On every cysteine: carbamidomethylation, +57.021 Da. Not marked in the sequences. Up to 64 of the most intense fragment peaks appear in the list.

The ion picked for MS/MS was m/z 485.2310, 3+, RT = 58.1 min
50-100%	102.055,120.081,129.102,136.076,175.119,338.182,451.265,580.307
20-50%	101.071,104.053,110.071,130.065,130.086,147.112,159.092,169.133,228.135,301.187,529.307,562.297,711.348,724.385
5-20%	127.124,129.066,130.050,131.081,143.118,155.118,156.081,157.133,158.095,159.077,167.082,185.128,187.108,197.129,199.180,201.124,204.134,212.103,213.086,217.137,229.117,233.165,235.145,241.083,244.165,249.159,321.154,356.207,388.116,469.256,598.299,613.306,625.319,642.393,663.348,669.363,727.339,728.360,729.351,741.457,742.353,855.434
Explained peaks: 175.119 is y1 | 338.182 is y2 | 451.265 is y3 | 580.307 is y4 | 155.118 is b1 | 469.256 is b3 | 598.299 is b4 | 727.339 is b5 | 158.095 is y1-NH3 | 321.154 is y2-NH3 | 562.297 is y4-H2O | 663.348 is y5-CH4SO | 127.124 is a1 | 101.071 is Q immonium | 102.055 is E immonium | 104.053 is M immonium | 136.076 is Y immonium | 159.092 is W immonium
Ranking: {"(+26.02)-KWQEEM(+15.99)ELYR": "80%"}
Neutral mass: 1452.671 Da

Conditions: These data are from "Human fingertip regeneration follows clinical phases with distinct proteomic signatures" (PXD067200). The sample derives from Homo sapiens. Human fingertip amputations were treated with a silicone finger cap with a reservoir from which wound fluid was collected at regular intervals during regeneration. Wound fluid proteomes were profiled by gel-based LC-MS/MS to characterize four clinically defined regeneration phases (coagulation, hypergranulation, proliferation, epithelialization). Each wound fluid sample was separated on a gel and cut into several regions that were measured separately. Experimental condition: material: wound fluid; clinical group: fingertip amputation wound; treatment: silicone finger cap. Protease for the digest: trypsin. MS/MS acquired on Q Exactive HF.